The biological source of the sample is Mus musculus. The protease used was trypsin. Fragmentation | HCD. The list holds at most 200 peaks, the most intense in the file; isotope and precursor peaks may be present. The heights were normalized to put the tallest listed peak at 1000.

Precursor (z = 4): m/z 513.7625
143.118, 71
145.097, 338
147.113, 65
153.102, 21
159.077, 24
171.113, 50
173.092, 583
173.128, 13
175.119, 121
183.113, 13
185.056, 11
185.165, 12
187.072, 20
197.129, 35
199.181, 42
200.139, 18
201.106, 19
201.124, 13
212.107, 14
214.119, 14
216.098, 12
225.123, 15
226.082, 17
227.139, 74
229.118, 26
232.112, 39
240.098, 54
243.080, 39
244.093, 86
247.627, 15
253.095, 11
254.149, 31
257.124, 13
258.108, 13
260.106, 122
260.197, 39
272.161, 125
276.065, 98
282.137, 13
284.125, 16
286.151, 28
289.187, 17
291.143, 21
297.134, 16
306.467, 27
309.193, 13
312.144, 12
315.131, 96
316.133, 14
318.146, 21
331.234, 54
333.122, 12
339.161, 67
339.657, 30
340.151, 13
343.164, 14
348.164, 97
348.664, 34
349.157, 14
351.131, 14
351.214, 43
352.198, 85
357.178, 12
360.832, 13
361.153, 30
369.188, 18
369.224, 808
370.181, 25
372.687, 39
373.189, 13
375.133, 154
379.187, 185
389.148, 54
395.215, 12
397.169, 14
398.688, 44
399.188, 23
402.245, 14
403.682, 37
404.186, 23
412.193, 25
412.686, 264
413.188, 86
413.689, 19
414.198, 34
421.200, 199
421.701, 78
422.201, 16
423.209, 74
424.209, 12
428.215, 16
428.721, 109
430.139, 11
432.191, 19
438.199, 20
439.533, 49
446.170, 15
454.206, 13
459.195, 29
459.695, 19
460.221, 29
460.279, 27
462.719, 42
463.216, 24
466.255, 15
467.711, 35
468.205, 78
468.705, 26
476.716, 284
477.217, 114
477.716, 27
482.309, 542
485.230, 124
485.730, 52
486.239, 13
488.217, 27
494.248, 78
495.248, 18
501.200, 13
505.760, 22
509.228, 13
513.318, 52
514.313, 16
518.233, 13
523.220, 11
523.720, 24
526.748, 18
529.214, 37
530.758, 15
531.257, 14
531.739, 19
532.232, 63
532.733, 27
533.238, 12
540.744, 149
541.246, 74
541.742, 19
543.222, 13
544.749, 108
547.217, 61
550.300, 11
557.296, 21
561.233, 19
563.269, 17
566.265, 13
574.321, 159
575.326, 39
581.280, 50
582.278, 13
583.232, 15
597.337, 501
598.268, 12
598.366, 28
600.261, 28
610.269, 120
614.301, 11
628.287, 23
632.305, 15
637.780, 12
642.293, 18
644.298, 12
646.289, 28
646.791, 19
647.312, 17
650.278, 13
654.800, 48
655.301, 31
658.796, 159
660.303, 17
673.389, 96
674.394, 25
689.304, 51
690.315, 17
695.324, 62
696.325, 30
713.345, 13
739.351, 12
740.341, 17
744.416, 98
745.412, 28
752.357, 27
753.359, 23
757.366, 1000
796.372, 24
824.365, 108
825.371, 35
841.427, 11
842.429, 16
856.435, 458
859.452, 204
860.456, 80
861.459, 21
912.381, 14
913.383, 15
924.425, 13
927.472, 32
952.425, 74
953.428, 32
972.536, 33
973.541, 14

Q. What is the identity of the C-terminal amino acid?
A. Lysine, K.

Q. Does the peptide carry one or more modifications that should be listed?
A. Negative.

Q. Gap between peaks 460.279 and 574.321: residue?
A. For a gap of 114.042, the match is asparagine (N), with residue mass 114.043.

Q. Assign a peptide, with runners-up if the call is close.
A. REHASNEQQLDAVNEAIK
Confidence: very likely, 90%

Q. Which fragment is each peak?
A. y1 (147.113); b3^2 (212.107); b4^2 (247.627); y2 (260.197); b5-H2O^2 (282.137); b2 (286.151); b5^2 (291.143); NEA internal (315.131); NEA internal isotope (316.133); b8^3 (318.146); y3 (331.234); b6-H2O^2 (339.161); VNE internal (343.164); b6^2 (348.164); b6^2 isotope (348.664); QLD internal (357.178); b9^3 (360.832); a3 (395.215); b7-H2O^2 (403.682); b7-H2O^2 isotope (404.186); b7^2 (412.686); b7^2 isotope (413.188); b7^2 2nd isotope (413.689); AVNE internal (414.198); b3 (423.209); b3 isotope (424.209); QLDA internal (428.215); y4 (460.279); a4 (466.255); b8-H2O^2 (467.711); b8-NH3^2 (468.205); b8-NH3^2 isotope (468.705); b8^2 (476.716); b8^2 isotope (477.217); b8^2 2nd isotope (477.716); b4 (494.248); b4 isotope (495.248); b9-H2O^2 (531.739); b9-NH3^2 (532.232); b9-NH3^2 isotope (532.733); b9-NH3^2 2nd isotope (533.238); b9^2 (540.744); b9^2 isotope (541.246); b9^2 2nd isotope (541.742); y5-NH3 (557.296); b5-H2O (563.269); y5 (574.321); y5 isotope (575.326); b5 (581.280); b11-NH3^2 (646.289); b11-NH3^2 isotope (646.791); b11^2 (654.800); b11^2 isotope (655.301); y6 (673.389); y6 isotope (674.394); b6 (695.324); b6 isotope (696.325); a7 (796.372); b7 (824.365); b7 isotope (825.371); y8-NH3 (842.429); y8 (859.452); y8 isotope (860.456); y8 2nd isotope (861.459); a8 (924.425); b8 (952.425); b8 isotope (953.428); y9 (972.536); y9 isotope (973.541)

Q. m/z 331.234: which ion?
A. m/z 331.234 is y3: the last 3 residues (AIK), charge 1+.

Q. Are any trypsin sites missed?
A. The chain stayed uncut after R1, which makes 1.

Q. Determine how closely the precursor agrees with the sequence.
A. m/z calculated: 513.7581. Resulting error: +8.6 ppm.

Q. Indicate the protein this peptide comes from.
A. Structural maintenance of chromosomes protein 2 (Smc2, Q8CG48), residues 831 to 848.